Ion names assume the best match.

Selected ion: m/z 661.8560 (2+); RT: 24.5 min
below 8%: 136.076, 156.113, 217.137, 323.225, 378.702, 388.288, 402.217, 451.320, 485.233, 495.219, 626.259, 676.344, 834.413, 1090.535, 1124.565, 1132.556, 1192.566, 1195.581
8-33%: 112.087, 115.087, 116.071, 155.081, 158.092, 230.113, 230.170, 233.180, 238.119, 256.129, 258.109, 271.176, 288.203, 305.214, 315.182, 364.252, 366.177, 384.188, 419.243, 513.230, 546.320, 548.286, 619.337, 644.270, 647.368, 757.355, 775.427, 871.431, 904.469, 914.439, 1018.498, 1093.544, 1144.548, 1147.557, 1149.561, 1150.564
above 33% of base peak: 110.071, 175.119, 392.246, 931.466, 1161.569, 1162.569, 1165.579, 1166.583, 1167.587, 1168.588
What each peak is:
175.119 → y1 +R
288.203 → y2 +L
419.243 → y3 +M
548.286 → y4 +E
676.344 → y5 +Q
834.413 → y7 +GT
931.466 → y8 +P
392.246 → b1 +(tmtpro)-S
546.320 → b3 +PG
647.368 → b4 +T
775.427 → b5 +Q
904.469 → b6 +E
158.092 → y1-NH3
271.176 → y2-NH3
402.217 → y3-NH3
914.439 → y8-NH3
364.252 → a1
238.119 → int PGT-H2O
256.129 → int PGT
384.188 → int PGTQ
513.230 → int PGTQE
644.270 → int PGTQEM
112.087 → imm. R-NH3
305.214 → cleaved tag
Top hit: (tmtpro)-SPGTQEMLR [99%]
Formula: C49[13C]7H96N14[15N]2O18S
Theoretical neutral mass: 1321.6985 Da
Precursor error: -0.8 ppm
Backbone bonds with an ion: 8 of 8
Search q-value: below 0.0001

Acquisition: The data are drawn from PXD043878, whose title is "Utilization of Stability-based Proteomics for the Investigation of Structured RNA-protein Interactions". The sample was taken from Homo sapiens. Proteolytic enzyme: trypsin. Data were collected with HCD fragmentation on Orbitrap Exploris 480.